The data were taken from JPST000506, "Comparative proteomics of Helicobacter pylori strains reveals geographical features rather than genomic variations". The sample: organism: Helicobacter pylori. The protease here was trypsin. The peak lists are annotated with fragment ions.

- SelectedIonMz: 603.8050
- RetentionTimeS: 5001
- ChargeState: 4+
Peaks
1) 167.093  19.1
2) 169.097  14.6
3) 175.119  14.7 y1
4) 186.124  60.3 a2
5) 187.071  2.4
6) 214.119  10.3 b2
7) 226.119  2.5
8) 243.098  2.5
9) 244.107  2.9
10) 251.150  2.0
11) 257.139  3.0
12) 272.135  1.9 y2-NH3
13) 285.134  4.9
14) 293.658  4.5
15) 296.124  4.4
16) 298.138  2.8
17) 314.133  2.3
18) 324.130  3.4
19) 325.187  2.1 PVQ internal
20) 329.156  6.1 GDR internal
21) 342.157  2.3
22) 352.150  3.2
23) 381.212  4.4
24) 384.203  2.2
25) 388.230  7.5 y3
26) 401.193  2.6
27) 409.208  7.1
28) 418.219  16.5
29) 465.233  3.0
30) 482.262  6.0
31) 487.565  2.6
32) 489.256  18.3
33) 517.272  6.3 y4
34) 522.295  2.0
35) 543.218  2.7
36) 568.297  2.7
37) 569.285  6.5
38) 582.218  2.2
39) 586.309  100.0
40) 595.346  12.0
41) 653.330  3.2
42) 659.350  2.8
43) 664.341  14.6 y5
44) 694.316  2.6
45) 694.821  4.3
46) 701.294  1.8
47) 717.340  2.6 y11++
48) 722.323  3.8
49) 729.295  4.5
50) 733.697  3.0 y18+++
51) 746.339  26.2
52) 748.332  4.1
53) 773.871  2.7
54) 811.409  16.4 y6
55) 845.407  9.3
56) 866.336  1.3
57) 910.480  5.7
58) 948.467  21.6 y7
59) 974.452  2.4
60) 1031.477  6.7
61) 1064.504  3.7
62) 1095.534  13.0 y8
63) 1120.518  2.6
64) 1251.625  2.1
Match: NVGDRPVQIGSH(cam)FHFFEVNR
Estimated confidence: 70%
Other candidates: nothing close
Measured neutral mass: 2411.191 Da